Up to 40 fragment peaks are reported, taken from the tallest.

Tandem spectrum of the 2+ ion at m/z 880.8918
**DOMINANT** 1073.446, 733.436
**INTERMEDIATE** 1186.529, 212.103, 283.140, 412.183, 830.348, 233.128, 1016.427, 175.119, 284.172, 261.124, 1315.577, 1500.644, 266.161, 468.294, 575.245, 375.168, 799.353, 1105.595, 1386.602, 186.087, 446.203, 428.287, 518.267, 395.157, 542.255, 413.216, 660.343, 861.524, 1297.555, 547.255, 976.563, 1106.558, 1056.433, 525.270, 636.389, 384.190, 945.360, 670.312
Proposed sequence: YPNAELGWC(cam)QEEHK - almost certain, 99%
Elemental formula: C77H109N21O25S; Calculated monoisotopic mass: 1759.7624 Da; Precursor mass error: +3.8 ppm; Intensity explained: 70%; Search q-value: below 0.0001; Order taken from the database: H13-K14
Ions assigned: {"186.087": "NA internal", "212.103": "PN internal", "233.128": "a2", "261.124": "b2", "266.161": "y2-H2O", "283.140": "PNA internal", "284.172": "y2", "375.168": "b3", "412.183": "PNAE internal", "413.216": "y3", "446.203": "b4", "525.270": "PNAEL internal", "542.255": "y4", "575.245": "b5", "670.312": "y5", "799.353": "y13++", "830.348": "y6", "1016.427": "y7", "1056.433": "y8-NH3", "1073.446": "y8", "1186.529": "y9", "1297.555": "y10-H2O", "1315.577": "y10", "1386.602": "y11", "1500.644": "y12"}

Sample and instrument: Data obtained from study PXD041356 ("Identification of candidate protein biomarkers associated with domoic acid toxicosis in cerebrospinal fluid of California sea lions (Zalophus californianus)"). organism=Zalophus californianus. Proteomics of cerebrospinal fluid from stranded California sea lions to find candidate biomarkers of domoic acid toxicosis. Animals were grouped as acute toxicosis (n=8), chronic toxicosis (n=19) or no toxicosis (n=13), with 40 post-mortem CSF samples analysed label-free. The sample: material: cerebrospinal fluid; setting: stranded animals in rehabilitation, collected post-mortem. Proteins were cut into peptides with trypsin. MS instrument: Orbitrap Fusion Lumos.